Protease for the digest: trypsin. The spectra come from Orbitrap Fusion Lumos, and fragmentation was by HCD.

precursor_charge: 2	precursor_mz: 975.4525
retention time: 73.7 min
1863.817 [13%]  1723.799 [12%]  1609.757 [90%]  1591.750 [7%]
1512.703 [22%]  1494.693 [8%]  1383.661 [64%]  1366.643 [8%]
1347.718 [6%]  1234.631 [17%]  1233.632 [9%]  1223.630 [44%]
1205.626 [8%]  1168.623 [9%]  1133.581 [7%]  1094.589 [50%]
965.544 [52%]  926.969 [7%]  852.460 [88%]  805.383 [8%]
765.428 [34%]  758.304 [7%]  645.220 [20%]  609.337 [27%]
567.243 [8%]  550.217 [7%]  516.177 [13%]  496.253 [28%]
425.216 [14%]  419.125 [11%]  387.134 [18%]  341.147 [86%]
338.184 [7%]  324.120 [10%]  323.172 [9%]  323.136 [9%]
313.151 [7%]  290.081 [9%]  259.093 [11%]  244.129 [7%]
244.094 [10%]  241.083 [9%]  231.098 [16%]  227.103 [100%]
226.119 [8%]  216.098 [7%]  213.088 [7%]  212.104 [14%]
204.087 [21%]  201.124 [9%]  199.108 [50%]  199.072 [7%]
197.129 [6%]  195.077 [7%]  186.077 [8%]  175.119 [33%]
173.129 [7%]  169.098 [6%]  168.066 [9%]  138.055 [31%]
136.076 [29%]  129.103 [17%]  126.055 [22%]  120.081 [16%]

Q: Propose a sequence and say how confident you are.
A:
* PENPEC(cam)EEISGVIASYR, confident

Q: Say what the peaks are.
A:
- b2+, 227.10
- y14+, 1609.76
- y8+, 852.46
- b3+, 341.15
- y12+, 1383.66
- y9+, 965.54
- y10+, 1094.59
- a2+, 199.11
- y11+, 1223.63
- y7+, 765.43
- y1+, 175.12
- imm. Y, 136.08
- y4+, 496.25
- y5+, 609.34
- y13+, 1512.70
- internal PEC(cam)EE, 645.22
- internal PEC(cam), 387.13
- internal EE-CO, 231.10
- y3+, 425.22
- internal NP, 212.10
- internal PEC(cam)E, 516.18
- y15+, 1723.80
- internal EC(cam)E, 419.13
- internal EE, 259.09
- b3-NH3+, 324.12
- internal EN, 244.09
- internal IS, 201.12
- internal EE-H2O, 241.08
- internal EC(cam), 290.08
- b3-H2O+, 323.14
- y12-NH3+, 1366.64
- y13-H2O+, 1494.69
- y14++, 805.38
- internal SGV-H2O, 226.12
- y11-H2O+, 1205.63
- b5+, 567.24
- y2+, 338.18
- internal SGV, 244.13
- b5-NH3+, 550.22
- y14-H2O+, 1591.75
- internal IS-CO, 173.13
- internal PEC(cam)EEI, 758.30
- internal EN-CO, 216.10
- a3+, 313.15